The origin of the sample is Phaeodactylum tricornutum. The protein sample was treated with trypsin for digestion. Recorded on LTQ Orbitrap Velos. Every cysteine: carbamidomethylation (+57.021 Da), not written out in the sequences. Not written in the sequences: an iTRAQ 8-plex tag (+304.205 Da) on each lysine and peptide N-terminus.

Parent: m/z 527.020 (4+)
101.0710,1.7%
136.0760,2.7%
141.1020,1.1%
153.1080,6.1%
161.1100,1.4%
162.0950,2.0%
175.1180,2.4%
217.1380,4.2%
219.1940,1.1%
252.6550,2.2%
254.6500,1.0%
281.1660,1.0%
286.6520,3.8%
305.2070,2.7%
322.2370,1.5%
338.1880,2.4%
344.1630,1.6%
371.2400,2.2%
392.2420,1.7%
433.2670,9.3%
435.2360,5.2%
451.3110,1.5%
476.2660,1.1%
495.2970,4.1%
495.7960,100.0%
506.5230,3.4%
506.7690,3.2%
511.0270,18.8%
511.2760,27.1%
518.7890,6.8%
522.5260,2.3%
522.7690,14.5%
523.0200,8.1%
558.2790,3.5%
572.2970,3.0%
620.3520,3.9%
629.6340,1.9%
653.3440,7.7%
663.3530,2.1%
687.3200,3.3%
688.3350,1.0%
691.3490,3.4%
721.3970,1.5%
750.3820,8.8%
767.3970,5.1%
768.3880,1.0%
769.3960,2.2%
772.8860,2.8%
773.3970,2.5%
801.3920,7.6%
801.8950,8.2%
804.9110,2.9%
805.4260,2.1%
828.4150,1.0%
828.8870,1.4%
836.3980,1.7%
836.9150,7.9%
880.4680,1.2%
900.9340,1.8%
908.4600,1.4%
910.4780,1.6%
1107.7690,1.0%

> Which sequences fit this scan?
QAGYARPQEIDHM[Oxidation]LR (fairly high, 90%)

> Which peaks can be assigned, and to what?
511.2760: precursor-CH4SO++++ isotope, 511.0270: precursor-CH4SO++++, 522.7690: precursor-NH3++++, 433.2670: b1, 801.8950: y13++ isotope, 523.0200: precursor-NH3++++ isotope, 836.9150: y14++, 653.3440: b9++, 801.3920: y13++, 435.2360: y3, 767.3970: b11++, 286.6520: y4++, 558.2790: y14+++, 691.3490: y11++, 687.3200: y5, 572.2970: y4, 804.9110: y14-CH4SO++, 772.8860: y12++, 136.0760: Y immonium, 175.1180: y1, 522.5260: precursor-H2O++++, 371.2400: y3-CH4SO, 769.3960: y13-CH4SO++, 900.9340: b13-NH3++, 101.0710: Q immonium, 344.1630: y5++, 476.2660: b6++, 254.6500: y4-CH4SO++